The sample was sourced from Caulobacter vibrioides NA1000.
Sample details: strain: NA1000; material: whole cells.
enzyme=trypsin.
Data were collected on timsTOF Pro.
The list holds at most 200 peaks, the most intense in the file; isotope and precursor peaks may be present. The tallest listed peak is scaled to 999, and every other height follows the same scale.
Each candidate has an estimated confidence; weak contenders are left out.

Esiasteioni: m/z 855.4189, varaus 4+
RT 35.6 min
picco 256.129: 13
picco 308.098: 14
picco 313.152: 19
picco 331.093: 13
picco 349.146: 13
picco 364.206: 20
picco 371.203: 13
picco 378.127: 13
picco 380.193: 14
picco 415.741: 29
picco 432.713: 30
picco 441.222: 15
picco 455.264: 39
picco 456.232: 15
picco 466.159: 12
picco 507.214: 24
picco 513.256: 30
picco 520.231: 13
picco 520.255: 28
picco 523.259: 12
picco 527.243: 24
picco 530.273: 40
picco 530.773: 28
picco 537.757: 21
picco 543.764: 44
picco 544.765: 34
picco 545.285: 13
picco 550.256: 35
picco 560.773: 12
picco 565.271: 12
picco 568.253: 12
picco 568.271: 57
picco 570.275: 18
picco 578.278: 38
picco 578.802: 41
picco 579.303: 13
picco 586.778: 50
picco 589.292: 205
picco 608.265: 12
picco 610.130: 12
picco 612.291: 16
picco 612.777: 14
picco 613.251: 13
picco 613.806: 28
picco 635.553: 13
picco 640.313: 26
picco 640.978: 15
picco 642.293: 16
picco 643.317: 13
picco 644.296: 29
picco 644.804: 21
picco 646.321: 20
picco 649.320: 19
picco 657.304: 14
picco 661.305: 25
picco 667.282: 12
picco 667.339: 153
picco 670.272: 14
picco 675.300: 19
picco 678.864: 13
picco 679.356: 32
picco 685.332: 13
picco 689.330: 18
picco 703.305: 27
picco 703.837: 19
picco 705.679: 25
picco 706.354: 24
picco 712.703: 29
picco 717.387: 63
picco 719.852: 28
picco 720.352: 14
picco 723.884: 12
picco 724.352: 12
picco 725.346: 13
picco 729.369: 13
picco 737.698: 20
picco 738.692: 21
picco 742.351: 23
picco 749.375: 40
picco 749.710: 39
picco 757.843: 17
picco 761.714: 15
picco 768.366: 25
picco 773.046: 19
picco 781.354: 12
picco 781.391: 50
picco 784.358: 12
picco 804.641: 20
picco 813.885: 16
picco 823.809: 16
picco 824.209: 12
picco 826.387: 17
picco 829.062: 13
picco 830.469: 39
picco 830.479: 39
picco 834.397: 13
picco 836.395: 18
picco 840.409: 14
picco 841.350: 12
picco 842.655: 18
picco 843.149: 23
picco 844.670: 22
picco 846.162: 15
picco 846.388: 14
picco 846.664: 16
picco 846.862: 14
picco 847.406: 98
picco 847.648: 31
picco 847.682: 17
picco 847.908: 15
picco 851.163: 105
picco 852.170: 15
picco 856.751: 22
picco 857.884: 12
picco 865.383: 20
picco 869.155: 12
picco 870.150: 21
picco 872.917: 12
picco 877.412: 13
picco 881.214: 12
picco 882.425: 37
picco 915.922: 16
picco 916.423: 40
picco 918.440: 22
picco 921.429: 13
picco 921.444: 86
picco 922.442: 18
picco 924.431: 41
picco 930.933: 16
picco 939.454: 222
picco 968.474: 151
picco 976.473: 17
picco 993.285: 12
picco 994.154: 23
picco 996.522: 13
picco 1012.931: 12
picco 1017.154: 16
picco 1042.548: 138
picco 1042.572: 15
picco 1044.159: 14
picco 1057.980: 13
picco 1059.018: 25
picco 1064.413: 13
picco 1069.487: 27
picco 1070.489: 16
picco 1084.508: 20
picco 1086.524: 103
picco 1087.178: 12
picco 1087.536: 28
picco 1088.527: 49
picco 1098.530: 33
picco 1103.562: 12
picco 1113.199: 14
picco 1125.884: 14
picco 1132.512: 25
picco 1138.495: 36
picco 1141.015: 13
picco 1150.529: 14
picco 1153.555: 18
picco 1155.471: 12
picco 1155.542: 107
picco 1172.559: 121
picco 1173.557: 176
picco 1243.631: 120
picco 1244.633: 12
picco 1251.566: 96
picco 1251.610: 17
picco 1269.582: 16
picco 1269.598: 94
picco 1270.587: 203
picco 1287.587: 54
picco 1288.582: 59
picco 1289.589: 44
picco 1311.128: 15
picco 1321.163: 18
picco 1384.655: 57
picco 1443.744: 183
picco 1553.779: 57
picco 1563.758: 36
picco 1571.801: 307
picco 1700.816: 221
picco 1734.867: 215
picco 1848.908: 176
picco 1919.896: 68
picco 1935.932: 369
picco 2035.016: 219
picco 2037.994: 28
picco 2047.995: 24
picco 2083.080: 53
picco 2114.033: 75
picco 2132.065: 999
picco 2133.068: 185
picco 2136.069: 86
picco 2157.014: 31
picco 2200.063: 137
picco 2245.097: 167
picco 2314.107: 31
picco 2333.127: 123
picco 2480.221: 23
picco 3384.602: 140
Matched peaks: 256.129 b3, 313.152 int(PSQ), 415.741 y7²⁺, 550.256 b6-H2O, 568.271 b6, 578.802 y10²⁺, 579.303 y10²⁺ 13C, 589.292 y5, 613.806 y11-NH3²⁺, 649.320 b7-H2O, 667.339 b7, 678.864 y12²⁺, 689.330 int(PVSNYQ), 717.387 y6, 749.375 y20³⁺, 749.710 y20³⁺ 13C, 781.391 b8, 830.469 y7, 851.163 parent-NH3⁴⁺, 882.425 b9, 921.444 b10-H2O, 922.442 b10-H2O 13C, 939.454 b10, 968.474 y17²⁺, 1042.548 y9, 1069.487 b11-NH3, 1070.489 b11-NH3 13C, 1086.524 b11, 1087.536 b11 13C, 1155.542 b12-H2O, 1173.557 b12, 1243.631 y11, 1244.633 y11 13C, 1269.598 b13-H2O, 1270.587 b13-NH3, 1287.587 b13, 1288.582 b13 13C, 1289.589 b13 13C2, 1311.128 y24-NH3²⁺, 1384.655 b14, 1443.744 y13, 1553.779 y14-H2O, 1571.801 y14, 1734.867 y15, 1848.908 y16, 1935.932 y17, 2035.016 y18, 2114.033 y19-H2O, 2132.065 y19, 2133.068 y19 13C, 2333.127 y21, 2480.221 y22
Interpretation: APSPSQVNTGFSNPVSNYQSISNPDLKPETSR - 85%; alternatively PASPSQVNTGFSNPVSNYQSISNPDLKPETSR - 15%
The order of two neighbouring residues is in doubt.
Precursor error: +0.8 ppm | Intensity explained: 59% | Cleavages seen: 22 of 31 | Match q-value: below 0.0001 | From protein: TonB-dependent outer membrane channel HutA (hutA, A0A0H3CA06) | Species: Caulobacter vibrioides | Measured neutral mass: 3417.646 Da | Order not fixed by the main ion series: A1-S3, P4-Q6, P24-D25, P28-R32